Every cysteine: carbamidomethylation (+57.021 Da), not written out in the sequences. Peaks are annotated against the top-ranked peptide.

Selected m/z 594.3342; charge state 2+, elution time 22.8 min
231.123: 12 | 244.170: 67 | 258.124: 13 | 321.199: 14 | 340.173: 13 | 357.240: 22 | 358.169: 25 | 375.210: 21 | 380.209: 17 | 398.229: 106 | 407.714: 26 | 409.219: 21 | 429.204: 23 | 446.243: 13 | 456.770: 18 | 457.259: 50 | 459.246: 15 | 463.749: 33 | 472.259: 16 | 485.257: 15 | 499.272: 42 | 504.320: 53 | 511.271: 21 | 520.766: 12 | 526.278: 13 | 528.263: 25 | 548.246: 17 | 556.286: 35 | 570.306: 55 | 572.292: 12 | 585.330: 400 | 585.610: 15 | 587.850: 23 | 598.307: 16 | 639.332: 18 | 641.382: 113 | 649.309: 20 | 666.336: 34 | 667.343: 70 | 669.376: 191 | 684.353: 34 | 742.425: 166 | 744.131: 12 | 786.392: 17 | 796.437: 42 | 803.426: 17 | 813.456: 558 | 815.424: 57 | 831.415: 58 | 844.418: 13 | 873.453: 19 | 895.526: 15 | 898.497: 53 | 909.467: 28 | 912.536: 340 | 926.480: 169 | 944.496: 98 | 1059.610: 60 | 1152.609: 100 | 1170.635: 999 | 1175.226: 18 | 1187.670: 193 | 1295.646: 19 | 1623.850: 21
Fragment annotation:
813.46 y7
585.33 prec-H2O++
912.54 y8
1187.67 prec
926.48 b8-H2O
742.43 y6
641.38 y5
398.23 y7-H2O++
944.50 b8
244.17 y2
1059.61 y9
831.42 b7
504.32 y4
796.44 y7-NH3
499.27 internal-THFL
666.34 b6-H2O
684.35 b6
463.75 b8-H2O++
358.17 b3-NH3
409.22 internal-VATH
375.21 b3
456.77 y8++
803.43 a7
895.53 y8-NH3
321.20 y5++
446.24 b4
258.12 b2-H2O
Best candidate: QFVATHFLPK
ID confidence: 0.99
Modified residues: none; Chemical formula: C58H86N14O13; Theoretical neutral mass: 1186.6499 Da; Mass error: +3.3 ppm; Cleavages seen: 8 of 9; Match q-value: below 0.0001; Precursor neutral mass: 1186.654 Da; Order taken from the database: P9-K10

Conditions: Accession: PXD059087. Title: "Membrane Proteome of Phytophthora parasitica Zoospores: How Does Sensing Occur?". Taxon: Phytophthora nicotianae. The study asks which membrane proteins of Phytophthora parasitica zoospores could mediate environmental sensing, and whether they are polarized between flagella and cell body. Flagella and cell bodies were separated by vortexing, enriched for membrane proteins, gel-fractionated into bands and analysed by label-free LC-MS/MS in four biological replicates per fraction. Digestion protease: trypsin. Measurements were performed with timsTOF Pro as the instrument.